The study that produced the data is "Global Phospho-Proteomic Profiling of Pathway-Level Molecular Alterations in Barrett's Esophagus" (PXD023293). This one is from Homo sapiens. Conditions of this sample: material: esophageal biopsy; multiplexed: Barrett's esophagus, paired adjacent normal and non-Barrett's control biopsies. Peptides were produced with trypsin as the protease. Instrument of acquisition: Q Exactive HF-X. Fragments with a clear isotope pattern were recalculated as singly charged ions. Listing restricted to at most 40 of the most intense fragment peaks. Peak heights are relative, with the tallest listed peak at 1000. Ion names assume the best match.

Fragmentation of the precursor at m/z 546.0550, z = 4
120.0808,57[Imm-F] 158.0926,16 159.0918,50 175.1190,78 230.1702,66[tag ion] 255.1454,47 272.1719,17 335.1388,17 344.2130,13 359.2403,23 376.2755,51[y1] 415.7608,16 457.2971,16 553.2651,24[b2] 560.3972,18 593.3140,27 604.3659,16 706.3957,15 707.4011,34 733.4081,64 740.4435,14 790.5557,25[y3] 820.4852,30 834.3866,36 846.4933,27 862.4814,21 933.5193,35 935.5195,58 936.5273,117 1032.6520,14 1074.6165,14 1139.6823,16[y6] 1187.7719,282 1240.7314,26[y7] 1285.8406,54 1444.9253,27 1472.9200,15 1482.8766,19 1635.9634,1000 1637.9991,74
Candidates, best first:
1. [+229.1629]-YC[+57.0215]FQITSFDGK[+229.1629]K[+229.1629] (90%)
Mods: a TMT 6/10/11-plex tag on the N-terminus, carbamidomethylation on C2, a TMT 6/10/11-plex tag on K11 and a TMT 6/10/11-plex tag on K12
Theoretical neutral mass: 2180.1908 Da
Error: +0.0 ppm
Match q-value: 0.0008
Protein's organism: Homo sapiens
Observed mass: 2180.191 Da
Residues the ladder does not order: Y1-C2, F3-I5, S7-D9, G10-K11